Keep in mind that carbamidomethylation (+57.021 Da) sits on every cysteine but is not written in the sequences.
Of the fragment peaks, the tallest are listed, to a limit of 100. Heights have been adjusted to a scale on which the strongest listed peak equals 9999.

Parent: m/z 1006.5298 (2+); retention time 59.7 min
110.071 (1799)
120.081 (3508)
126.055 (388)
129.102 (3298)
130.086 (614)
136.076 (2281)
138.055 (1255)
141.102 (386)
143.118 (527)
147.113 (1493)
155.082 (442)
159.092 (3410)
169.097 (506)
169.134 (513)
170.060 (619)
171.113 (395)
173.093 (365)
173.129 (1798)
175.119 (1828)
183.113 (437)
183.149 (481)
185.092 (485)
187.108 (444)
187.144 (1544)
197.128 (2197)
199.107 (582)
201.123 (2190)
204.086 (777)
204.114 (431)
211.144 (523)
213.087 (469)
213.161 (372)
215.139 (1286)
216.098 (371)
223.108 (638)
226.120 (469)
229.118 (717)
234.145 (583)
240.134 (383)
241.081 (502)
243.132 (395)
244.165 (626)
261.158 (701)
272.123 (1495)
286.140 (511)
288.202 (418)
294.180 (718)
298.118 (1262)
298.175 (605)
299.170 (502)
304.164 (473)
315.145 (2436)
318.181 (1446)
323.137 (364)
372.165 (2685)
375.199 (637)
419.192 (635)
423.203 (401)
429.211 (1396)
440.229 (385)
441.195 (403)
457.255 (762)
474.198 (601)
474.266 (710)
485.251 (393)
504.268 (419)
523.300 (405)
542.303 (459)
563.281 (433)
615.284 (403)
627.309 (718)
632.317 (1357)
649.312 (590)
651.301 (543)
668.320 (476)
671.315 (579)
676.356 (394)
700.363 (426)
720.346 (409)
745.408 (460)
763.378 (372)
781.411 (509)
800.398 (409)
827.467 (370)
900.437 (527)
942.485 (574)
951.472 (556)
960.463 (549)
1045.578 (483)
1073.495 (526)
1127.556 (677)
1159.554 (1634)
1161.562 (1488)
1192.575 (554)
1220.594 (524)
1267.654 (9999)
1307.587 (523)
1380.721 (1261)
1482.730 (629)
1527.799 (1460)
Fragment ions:
120.081 → imm F
129.102 → y1-H2O
130.086 → y1-NH3
147.113 → y1
159.092 → imm W
244.165 → y2
298.118 → b2-NH3
299.170 → internal QGI
315.145 → b2
318.181 → internal GIF
372.165 → b3
441.195 → internal PVED
457.255 → a4
485.251 → b4
615.284 → b5-NH3
632.317 → b5
668.320 → internal PVEDLN
745.408 → b6
827.467 → y7
942.485 → y8
1267.654 → y11
1380.721 → y12
1527.799 → y13
Best candidate: WQGIFIPVEDLNIENPK - near certain, 99%
Modifications: none
Formula: C94H142N22O27
Precursor error: +1.8 ppm
Explained intensity: 42%
Protein match: Adhesion G-protein coupled receptor V1 (ADGRV1, Q8WXG9)
Residues: 3294-3310
Precursor neutral mass: 2011.045 Da
Order not fixed by the main ion series: W1-Q2, P7-E9, L11-N15

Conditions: The sample was prepared from Homo sapiens. The digesting enzyme was trypsin. Fragmented by HCD.